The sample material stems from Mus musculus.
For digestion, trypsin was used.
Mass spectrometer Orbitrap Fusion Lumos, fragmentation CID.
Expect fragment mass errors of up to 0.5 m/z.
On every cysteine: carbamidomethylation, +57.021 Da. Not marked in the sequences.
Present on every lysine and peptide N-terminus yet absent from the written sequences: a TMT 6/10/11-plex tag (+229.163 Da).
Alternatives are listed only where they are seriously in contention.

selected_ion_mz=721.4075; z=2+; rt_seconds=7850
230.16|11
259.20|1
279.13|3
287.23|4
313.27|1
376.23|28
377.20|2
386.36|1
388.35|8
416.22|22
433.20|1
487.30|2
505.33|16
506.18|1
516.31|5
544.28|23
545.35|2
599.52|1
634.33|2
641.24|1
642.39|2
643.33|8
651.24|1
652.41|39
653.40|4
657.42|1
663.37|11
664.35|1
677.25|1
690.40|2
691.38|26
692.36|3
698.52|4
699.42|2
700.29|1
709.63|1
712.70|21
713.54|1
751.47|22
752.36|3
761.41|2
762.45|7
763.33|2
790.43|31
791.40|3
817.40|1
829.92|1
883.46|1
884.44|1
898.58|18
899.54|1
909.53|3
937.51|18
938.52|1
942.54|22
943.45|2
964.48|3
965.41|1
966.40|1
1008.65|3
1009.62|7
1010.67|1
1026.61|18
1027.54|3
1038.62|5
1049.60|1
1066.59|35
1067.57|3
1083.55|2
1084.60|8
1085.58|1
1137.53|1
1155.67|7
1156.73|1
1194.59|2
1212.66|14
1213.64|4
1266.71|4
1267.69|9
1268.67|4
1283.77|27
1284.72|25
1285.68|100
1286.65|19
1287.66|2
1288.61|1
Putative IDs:
* GEQFVFEK - near certain
Modified residues: only the fixed ones; Elemental formula: C62[13C]8H106N12[15N]2O18; Calculated monoisotopic mass: 1440.8019 Da; Explained intensity: 56%; Backbone bonds with an ion: 7 of 7; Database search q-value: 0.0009; Species: Mus musculus; Measured neutral mass: 1440.800 Da
Fragment annotation:
652.41 → y3
1066.59 → b7
790.43 → b5
376.23 → y1 or y4(2+)
691.38 → b4
544.28 → b3
751.47 → y4
416.22 → b2
712.70 → prec-H2O(2+)
1026.61 → y6
898.58 → y5
937.51 → b6
505.33 → y2
663.37 → a4
388.35 → a2
762.45 → a5
1009.62 → y6-NH3
1155.67 → y7
1038.62 → a7
516.31 → a3
287.23 → b1
653.40 → y3 13C
791.40 → b5 13C
1067.57 → b7 13C
1027.54 → y6 13C
692.36 → b4 13C
1008.65 → y6-H2O
909.53 → a6
752.36 → y4 13C
634.33 → y3-H2O
545.35 → b3 13C
938.52 → b6 13C
899.54 → y5 13C
506.18 → y2 13C
1010.67 → y6-NH3 13C
1156.73 → y7 13C